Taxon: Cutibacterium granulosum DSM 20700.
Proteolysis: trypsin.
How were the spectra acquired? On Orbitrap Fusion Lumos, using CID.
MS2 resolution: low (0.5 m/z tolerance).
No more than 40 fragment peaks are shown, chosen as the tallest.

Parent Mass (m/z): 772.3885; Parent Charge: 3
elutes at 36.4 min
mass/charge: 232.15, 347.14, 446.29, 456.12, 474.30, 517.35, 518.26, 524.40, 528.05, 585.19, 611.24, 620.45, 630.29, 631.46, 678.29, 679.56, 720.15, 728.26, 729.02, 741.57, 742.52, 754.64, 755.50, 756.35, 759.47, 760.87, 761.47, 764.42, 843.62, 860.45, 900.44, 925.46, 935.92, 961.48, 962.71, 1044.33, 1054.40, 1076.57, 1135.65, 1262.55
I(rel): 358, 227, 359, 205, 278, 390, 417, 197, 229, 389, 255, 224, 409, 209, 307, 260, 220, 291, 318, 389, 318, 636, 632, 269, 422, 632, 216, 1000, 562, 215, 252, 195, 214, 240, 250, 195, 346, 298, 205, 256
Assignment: RFAVHGSGLQDADTTEIAVDGR
How sure: 99%
Theoretical neutral mass: 2314.1302 Da
Error: +5.8 ppm
Intensity explained: 46%
Observed mass: 2314.144 Da
Labelled peaks: 232.15 is y2, 347.14 is y3, 446.29 is y4, 517.35 is y5, 630.29 is y6, 759.47 is y7, 860.45 is y8, 961.48 is y9, 1076.57 is y10, 1262.55 is y12, 474.30 is b4, 925.46 is b9, 585.19 is b11 2+, 620.45 is b12 2+, 678.29 is b13 2+, 728.26 is b14 2+, 843.62 is b16 2+, 935.92 is b18 2+, 611.24 is b5 or b12-H2O 2+, 631.46 is y6 isotope